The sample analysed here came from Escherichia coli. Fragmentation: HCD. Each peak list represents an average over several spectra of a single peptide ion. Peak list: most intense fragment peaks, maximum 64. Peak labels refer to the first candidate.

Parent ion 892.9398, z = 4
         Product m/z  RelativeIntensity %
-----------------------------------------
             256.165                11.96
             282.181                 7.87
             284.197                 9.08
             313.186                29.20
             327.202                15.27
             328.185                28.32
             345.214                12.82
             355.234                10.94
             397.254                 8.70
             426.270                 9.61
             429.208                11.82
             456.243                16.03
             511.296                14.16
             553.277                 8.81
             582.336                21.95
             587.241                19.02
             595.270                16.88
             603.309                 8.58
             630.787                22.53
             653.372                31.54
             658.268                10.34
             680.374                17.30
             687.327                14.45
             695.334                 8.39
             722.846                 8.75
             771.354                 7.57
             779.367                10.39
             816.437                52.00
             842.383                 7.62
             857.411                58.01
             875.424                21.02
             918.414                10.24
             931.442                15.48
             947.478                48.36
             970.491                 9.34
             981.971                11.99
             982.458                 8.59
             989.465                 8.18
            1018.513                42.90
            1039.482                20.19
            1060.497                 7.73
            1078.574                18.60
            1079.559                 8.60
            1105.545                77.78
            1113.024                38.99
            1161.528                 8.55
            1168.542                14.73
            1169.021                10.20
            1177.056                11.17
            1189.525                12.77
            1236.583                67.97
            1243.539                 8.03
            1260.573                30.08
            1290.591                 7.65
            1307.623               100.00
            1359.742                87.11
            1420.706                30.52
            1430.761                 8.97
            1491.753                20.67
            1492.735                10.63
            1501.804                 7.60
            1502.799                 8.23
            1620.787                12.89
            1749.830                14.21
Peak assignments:
328.185: b3
456.243: b4
603.309: b5
931.442: b8
989.465: y28+++
1060.497: b9
1161.528: a10
1189.525: b10
1243.539: b11-NH3
1260.573: b11
Leading candidate: LDVQFDNVEEAIAMSAMYAAN(deam)HLKGVTAIITMT
Certainty: 0.60
Other possibilities: none